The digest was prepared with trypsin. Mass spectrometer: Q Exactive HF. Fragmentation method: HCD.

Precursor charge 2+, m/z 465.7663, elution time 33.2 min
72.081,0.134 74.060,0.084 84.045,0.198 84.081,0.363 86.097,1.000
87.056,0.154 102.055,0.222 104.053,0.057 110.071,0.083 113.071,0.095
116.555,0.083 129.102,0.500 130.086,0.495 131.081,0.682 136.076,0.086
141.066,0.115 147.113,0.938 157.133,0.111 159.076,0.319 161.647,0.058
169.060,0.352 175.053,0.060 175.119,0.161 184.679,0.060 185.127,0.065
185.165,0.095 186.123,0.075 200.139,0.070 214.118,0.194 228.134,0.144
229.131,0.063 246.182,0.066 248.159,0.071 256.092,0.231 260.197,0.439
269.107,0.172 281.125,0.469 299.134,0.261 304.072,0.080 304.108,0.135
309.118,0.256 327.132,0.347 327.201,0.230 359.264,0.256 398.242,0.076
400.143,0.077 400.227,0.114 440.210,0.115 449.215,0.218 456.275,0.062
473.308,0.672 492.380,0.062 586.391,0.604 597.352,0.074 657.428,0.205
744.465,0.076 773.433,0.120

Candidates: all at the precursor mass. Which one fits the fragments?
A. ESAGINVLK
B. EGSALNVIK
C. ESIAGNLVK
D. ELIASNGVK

B fits best. Looking at matched b and y ions, we get 5 for A, 7 for B, 4 for C and 2 for D.

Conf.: 0.99
Identified fragments: 86.097 (immonium L/I), 147.113 (y1), 473.308 (y4), 586.391 (y5), 129.102 (y1-H2O), 130.086 (y1-NH3), 260.197 (y2), 84.081 (immonium K-NH3), 169.060 (b2-H2O), 327.132 (b4-H2O), 159.076 (a2), 359.264 (y3), 256.092 (b3-H2O), 327.201 (int(LNV)), 102.055 (a1), 657.428 (y6), 84.045 (immonium E-H2O), 214.118 (int(NV)), 87.056 (immonium N), 228.134 (int(LN)), 72.081 (immonium V), 440.210 (b5-H2O), 157.133 (int(AL-CO)), 744.465 (y7), 398.242 (int(ALNV)), 186.123 (int(NV-CO)), 200.139 (int(LN-CO)), 185.127 (int(AL))